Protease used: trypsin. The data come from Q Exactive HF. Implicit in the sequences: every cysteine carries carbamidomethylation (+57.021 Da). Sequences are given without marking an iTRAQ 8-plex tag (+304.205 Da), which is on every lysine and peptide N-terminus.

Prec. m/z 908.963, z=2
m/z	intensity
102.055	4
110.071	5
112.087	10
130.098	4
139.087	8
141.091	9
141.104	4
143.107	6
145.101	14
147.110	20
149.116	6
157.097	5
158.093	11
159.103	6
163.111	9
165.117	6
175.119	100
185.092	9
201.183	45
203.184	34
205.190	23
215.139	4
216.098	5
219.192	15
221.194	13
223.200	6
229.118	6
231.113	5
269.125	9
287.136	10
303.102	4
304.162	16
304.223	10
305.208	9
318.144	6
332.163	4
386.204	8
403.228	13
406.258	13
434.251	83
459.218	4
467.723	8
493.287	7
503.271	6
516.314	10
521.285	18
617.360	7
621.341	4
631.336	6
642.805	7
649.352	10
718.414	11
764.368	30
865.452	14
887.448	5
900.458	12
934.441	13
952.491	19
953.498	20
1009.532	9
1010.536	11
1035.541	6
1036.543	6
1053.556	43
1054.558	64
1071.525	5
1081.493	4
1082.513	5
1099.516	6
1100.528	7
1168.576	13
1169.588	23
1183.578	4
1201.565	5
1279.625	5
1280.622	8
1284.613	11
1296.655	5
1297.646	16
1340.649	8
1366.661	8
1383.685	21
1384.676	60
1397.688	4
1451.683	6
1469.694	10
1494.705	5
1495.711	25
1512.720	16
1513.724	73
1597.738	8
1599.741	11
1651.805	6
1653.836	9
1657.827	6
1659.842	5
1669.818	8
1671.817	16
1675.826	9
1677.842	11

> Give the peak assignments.
175.119: y1, 304.162: y2, 403.228: y3, 516.314: y4, 617.360: y5, 718.414: y6, 952.491: y8, 1053.556: y9, 1168.576: y10, 1296.655: y11, 1383.685: y12, 434.251: b1, 521.285: b2, 649.352: b3, 764.368: b4, 1099.516: b7, 158.093: y1-NH3, 287.136: y2-NH3, 386.204: y3-NH3, 1035.541: y9-H2O, 1036.543: y9-NH3, 1279.625: y11-NH3, 1366.661: y12-NH3, 503.271: b2-H2O, 631.336: b3-H2O, 934.441: b6-H2O, 1081.493: b7-H2O, 1082.513: b7-NH3, 1284.613: b9-NH3, 1397.688: b10-NH3, 406.258: a1, 493.287: a2, 621.341: a3, 1071.525: a7, 900.458: parent-NH3++, 102.055: Imm-E, 112.087: Imm-R-NH3, 953.498: y8 isotope, 1100.528: b7 isotope

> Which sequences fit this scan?
ESQDTSFTTLVER
ID confidence: secure

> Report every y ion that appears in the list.
y1, y2, y3, y4, y5, y6, y8, y9, y10, y11 and y12.

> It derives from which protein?
Glutamine--fructose-6-phosphate aminotransferase [isomerizing] 1 (A0A8C2NXJ3), residues 164 to 176; the same sequence is also encoded elsewhere (other genes: 4).

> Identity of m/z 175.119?
The ion y1 accounts for m/z 175.119: the last residue (R), charge 1+.

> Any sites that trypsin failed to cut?
It has none.